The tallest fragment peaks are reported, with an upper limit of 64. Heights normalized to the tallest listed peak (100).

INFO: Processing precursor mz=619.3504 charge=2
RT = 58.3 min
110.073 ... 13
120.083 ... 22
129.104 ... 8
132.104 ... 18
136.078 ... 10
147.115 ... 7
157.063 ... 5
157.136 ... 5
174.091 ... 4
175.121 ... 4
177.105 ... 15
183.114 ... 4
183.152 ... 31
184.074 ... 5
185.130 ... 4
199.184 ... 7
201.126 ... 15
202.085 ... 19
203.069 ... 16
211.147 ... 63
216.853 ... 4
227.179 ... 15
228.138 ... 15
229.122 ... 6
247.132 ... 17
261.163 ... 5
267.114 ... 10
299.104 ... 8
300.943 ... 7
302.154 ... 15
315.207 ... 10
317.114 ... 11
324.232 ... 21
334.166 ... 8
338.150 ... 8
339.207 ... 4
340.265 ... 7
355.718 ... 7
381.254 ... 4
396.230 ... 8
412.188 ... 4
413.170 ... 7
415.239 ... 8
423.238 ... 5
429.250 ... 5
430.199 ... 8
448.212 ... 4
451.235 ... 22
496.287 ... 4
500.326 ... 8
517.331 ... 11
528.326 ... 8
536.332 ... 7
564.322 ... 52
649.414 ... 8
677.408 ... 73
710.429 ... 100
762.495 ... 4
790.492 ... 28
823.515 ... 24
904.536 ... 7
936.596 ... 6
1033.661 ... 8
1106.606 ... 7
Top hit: HEALLLLNSDL - high
Modified residues: none; Formula: C55H92N14O18; Monoisotopic mass: 1236.6714 Da; Backbone bonds with an ion: 9 of 10; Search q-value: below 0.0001; Protein match: CAP-associated domain-containing protein (CKN69_11180, A0A2R8A0U8); Position in protein: 342-352; Order taken from the database: H1-E2
Fragment matches:
y1 +L	132.10
y2 +D	247.13
y3 +S	334.17
y4 +N	448.21
b2 +HE	267.11
b3 +A	338.15
b4 +L	451.24
b5 +L	564.32
b6 +L	677.41
b6^2	339.21
b7 +L	790.49
b8 +N	904.54
b9^2 +S	496.29
b10 +D	1106.61
y2-H2O	229.12
y4-H2O	430.20
a4	423.24
a6	649.41
a7	762.50
NSD-H2O internal	299.10
NSD internal	317.11
LLL internal	340.27
imm. H	110.07
Looks chimeric with: GFPLLPIANPAK (2+, m/z 619.38): y1 147.12, b3 302.15, y3 315.21, b4 415.24, y4 429.25, b5 528.33, y7 710.43, y8 823.52, y9 936.60, y10 1033.66

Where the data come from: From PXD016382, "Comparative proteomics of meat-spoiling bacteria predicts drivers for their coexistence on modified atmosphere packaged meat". The sample: material: bacterial cells; medium: meat simulation medium; time: exponential growth phase. The proteins were cleaved with trypsin. The mass spectrometer used was Q Exactive HF-X, with HCD as the fragmentation method.